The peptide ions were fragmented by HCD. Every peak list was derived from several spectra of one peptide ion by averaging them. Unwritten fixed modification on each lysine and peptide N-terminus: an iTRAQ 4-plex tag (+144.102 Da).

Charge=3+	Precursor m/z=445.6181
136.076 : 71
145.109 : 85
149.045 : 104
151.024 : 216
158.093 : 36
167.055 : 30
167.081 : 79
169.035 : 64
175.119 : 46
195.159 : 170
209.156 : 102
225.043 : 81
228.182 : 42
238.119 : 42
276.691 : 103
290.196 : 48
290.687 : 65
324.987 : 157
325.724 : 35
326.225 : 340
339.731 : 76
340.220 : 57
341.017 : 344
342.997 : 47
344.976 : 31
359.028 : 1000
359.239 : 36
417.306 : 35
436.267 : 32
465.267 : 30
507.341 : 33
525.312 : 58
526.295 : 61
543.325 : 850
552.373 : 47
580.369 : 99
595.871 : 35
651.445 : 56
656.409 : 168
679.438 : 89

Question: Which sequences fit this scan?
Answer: KYVLPSALR [99%]

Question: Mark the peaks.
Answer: y5 at 543.325, y6 at 656.409, b1++ at 209.156, b2 at 580.369, b3 at 679.438, cleaved tag at 145.109, Imm-Y at 136.076, b2++ at 290.687, y5-NH3 at 526.295, y5-H2O at 525.312, b3++ at 340.220, a3 at 651.445, a2 at 552.373, y1 at 175.119, y3 at 359.239, y1-NH3 at 158.093, b1 at 417.306

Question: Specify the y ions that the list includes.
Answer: y1, y3, y5 and y6.

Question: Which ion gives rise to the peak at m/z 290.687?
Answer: You are looking at b2++ at m/z 290.687, which corresponds to the first 2 residues (KY), charge 2+.

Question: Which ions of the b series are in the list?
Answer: b1, b2 and b3.